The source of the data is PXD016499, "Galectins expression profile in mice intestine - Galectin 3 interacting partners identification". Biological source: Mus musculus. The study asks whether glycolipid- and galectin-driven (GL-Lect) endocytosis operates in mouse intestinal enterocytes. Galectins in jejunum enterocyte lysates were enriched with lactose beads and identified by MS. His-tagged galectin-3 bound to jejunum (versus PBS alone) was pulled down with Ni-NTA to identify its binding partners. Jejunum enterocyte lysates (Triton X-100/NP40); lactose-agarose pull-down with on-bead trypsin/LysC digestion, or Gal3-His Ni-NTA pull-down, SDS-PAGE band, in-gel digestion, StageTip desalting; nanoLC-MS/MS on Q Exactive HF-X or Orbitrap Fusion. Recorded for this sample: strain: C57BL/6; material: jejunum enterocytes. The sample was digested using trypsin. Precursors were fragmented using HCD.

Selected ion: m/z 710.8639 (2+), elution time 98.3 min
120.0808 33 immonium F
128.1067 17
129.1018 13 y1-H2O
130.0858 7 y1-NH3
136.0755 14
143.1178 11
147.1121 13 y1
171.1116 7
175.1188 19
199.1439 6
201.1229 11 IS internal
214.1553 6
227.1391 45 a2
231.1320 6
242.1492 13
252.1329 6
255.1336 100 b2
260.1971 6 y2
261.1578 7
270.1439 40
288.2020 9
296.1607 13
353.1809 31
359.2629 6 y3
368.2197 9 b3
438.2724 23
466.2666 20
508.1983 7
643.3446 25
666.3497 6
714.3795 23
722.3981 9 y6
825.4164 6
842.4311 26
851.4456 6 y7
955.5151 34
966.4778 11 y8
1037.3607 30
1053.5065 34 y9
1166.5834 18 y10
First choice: (+26.02)-LDISDEFSEVIK
Confidence in the match: moderate